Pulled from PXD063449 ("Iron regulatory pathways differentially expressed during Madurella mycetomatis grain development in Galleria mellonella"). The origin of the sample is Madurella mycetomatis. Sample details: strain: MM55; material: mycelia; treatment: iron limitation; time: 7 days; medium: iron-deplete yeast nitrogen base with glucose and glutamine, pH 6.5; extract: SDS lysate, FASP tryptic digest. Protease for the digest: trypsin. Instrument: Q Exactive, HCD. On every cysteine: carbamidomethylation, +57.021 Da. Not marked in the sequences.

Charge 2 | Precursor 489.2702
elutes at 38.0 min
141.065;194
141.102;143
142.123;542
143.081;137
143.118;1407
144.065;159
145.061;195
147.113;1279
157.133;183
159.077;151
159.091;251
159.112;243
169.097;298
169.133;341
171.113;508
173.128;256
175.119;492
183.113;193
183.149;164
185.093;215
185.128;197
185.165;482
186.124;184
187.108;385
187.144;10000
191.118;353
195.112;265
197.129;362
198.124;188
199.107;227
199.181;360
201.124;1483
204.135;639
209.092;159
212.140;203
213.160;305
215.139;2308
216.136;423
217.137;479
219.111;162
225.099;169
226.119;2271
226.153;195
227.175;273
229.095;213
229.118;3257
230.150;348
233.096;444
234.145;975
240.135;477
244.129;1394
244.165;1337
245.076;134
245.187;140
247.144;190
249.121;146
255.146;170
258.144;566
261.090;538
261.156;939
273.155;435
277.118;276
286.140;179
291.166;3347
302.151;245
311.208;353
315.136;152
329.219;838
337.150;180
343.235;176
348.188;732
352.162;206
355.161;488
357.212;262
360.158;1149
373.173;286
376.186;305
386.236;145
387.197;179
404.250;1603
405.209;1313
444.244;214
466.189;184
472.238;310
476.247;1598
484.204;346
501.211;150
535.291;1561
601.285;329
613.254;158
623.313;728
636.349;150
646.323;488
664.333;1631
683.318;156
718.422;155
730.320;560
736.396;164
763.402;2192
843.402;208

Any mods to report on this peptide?
No modifications to list.

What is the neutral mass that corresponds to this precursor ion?
976.526 Da [(m/z − 1.00728) × 2].

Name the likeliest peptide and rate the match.
* TLVEMIGSK (0.99)

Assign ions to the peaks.
143.118 -> int. IG-CO, 145.061 -> int. GS, 147.113 -> y1, 171.113 -> int. IG, 185.165 -> int. LV-CO, 187.144 -> a2, 197.129 -> b2-H2O, 201.124 -> int. VE-CO, 213.160 -> int. LV, 215.139 -> b2, 216.136 -> y2-H2O, 229.118 -> int. VE, 233.096 -> int. EM-CO, 234.145 -> y2, 240.135 -> int. IGS-H2O, 258.144 -> int. IGS, 261.090 -> int. EM, 273.155 -> y3-H2O, 291.166 -> y3, 302.151 -> int. MIG, 360.158 -> int. VEM, 386.236 -> y4-H2O, 404.250 -> y4, 535.291 -> y5, 646.323 -> y6-H2O, 664.333 -> y6, 763.402 -> y7

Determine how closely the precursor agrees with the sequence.
Since the calculated m/z is 489.2704, the error works out to -0.5 ppm.

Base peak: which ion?
Peak m/z 187.144 -> a2: the first 2 residues (TL), charge 1+, minus CO.